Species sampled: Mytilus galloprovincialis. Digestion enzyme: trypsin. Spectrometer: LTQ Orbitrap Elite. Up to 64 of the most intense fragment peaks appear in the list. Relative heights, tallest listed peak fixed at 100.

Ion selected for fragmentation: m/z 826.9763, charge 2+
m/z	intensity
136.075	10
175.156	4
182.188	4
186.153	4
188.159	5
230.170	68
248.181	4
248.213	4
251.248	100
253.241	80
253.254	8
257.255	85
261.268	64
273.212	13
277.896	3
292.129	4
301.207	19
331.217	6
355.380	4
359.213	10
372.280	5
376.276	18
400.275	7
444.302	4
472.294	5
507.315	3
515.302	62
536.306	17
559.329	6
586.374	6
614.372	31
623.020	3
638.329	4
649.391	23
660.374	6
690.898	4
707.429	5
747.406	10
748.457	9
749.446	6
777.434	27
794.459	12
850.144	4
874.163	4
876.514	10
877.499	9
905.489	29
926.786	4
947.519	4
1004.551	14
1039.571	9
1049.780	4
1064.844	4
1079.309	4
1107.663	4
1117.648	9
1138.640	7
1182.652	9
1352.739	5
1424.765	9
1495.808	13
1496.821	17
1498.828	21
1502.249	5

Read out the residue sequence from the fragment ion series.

The precursor ion at m/z 826.9763 carries charge 2+, so its neutral mass is 1651.938 Da.

y series, reading in from the C-terminus, initial value water plus a proton (19.018):
y1 376.276: +357.258 = K(+229.16)
y2 536.306: +160.030 = C(+57.02)
y3 649.391: +113.085 = L/I
y4 748.457: +99.066 = V
y5 876.514: +128.057 = Q
y6 1039.571: +163.057 = Y
y7 1138.640: +99.069 = V
y9 1352.739: +214.099 = a gap, perhaps D + V
From: last y ion; to: whole peptide (MH+); difference: 300.21 = A with the terminal +229.16

The b series goes from the N-terminus, and its starting value is a proton (1.007):
b1 301.207: +300.200 = A with the terminal +229.16
b2 400.275: +99.068 = V
b3 515.302: +115.027 = D
b4 614.372: +99.070 = V
b5 777.434: +163.062 = Y
b6 905.489: +128.055 = Q
b7 1004.551: +99.062 = V
b8 1117.648: +113.097 = L/I
From the last b ion up to MH+ less water: 517.29 = a gap, perhaps C(+57.02) + K(+229.16)

Matched to (tmt)-AVDVYQVLC(cam)K(tmt), 1651.937 Da calc. The masses do not tell L from I, so that choice is not read from the ladders.

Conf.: 0.99
Ion assignments:
m/z 376.276: y1
m/z 536.306: y2
m/z 649.391: y3
m/z 748.457: y4
m/z 876.514: y5
m/z 1039.571: y6
m/z 1138.640: y7
m/z 1352.739: y9
m/z 301.207: b1
m/z 400.275: b2
m/z 515.302: b3
m/z 614.372: b4
m/z 777.434: b5
m/z 905.489: b6
m/z 1004.551: b7
m/z 1117.648: b8
m/z 273.212: a1
m/z 372.280: a2
m/z 586.374: a4
m/z 877.499: a6
m/z 136.075: Imm-Y
m/z 230.170: intact tag